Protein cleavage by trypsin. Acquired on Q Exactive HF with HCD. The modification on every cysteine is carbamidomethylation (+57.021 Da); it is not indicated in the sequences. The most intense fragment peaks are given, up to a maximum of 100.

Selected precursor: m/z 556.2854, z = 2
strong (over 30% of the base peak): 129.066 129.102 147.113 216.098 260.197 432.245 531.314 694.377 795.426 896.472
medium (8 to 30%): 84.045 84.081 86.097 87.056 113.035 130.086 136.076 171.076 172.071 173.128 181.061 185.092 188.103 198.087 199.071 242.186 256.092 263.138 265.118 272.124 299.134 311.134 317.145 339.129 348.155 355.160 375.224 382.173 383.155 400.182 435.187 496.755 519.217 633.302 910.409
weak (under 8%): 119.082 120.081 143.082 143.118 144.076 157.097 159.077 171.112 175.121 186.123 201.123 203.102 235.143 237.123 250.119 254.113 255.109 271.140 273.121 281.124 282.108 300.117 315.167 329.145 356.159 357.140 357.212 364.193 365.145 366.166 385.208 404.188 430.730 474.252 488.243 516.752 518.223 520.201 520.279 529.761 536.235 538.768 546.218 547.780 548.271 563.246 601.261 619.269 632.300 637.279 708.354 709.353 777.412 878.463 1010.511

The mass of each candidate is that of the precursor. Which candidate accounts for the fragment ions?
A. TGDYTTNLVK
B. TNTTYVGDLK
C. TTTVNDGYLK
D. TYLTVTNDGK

Answer: B
Looking at matched b and y ions, we get 3 for A, 11 for B, 6 for C and 3 for D.

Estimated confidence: very high, 99%
Assigned peaks:
84.081	immonium K-NH3
86.097	immonium L/I
87.056	immonium N
129.102	y1-H2O
130.086	y1-NH3
136.076	immonium Y
147.113	y1
157.097	int. VG
185.092	int. TT-H2O
188.103	a2
198.087	b2-H2O
199.071	b2-NH3
203.102	int. TT
216.098	b2
235.143	int. YV-CO
237.123	int. TY-CO
242.186	y2-H2O
260.197	y2
263.138	int. YV
265.118	int. TY
272.124	int. VGD
299.134	b3-H2O
300.117	b3-NH3
317.145	b3
348.155	int. TTY-H2O
357.212	y3-H2O
366.166	int. TTY
375.224	y3
385.208	int. VGDL
400.182	b4-H2O
432.245	y4
435.187	int. YVGD
496.755	y9-H2O²⁺
531.314	y5
563.246	b5-H2O
694.377	y6
777.412	y7-H2O
795.426	y7
878.463	y8-H2O
896.472	y8
1010.511	y9